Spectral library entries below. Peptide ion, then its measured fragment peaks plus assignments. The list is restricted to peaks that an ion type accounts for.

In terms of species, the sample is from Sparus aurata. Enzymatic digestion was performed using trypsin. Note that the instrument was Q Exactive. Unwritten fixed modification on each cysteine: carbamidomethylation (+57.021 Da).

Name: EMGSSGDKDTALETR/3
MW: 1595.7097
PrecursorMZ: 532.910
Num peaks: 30
117.066 267 int(GS-CO)
145.061 152 int(GS)
157.133 85 int(AL-CO)
158.092 119 y1-NH3+
175.119 434 y1+
185.128 75 int(AL)
233.095 491 a2+
243.080 497 b2-H2O+
244.129 141 int(DK)
259.140 116 y2-NH3+
261.090 109 b2+
276.166 999 y2+
300.101 116 b3-H2O+
387.132 90 b4-H2O+
387.198 105 y3-H2O+
405.209 710 y3+
416.178 95 int(GDKD)
501.266 165 y4-NH3+
518.293 942 y4+
553.277 164 y10++
589.329 518 y5+
596.793 385 y11++
640.310 106 y12++
659.815 182 y13-H2O++
668.820 570 y13++
690.377 447 y6+
805.403 665 y7+
889.331 147 b9-H2O+
933.500 104 y8+
990.381 100 b10-H2O+
Reliability: 99%

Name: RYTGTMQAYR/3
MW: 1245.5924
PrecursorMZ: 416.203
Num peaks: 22
101.071 645 immonium Q
104.053 999 immonium M
112.087 254 immonium R-NH3
136.076 469 immonium Y
158.092 179 y1-NH3+
175.119 709 y1+
320.172 97 b2+
321.156 132 y2-NH3+
338.182 206 y2+
409.219 669 y3+
421.217 125 b3+
450.248 97 a4+
478.240 289 b4+
519.267 166 y4-H2O+
520.250 453 y4-NH3+
537.277 666 y4+
551.293 318 a5+
561.278 540 b5-H2O+
579.288 612 b5+
668.318 170 y5+
682.333 233 a6+
710.324 138 b6+
Reliability: 99%

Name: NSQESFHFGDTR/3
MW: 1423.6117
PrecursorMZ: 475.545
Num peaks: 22
101.071 79 immonium Q
102.055 36 immonium E
110.071 556 immonium H
120.081 239 immonium F
174.087 70 a2+
175.119 142 y1+
185.056 38 b2-NH3+
202.082 78 b2+
216.097 40 y4-NH3++
257.139 70 int(FH-CO)
276.166 999 y2+
285.134 60 int(FH)
366.673 109 y6++
372.166 56 int(SFH)
448.215 135 y4+
457.182 97 int(HFGD)
483.724 44 y8++
595.282 351 y5+
603.766 52 y10-NH3++
732.341 165 y6+
879.406 35 y7+
966.439 35 y8+
Reliability: 99%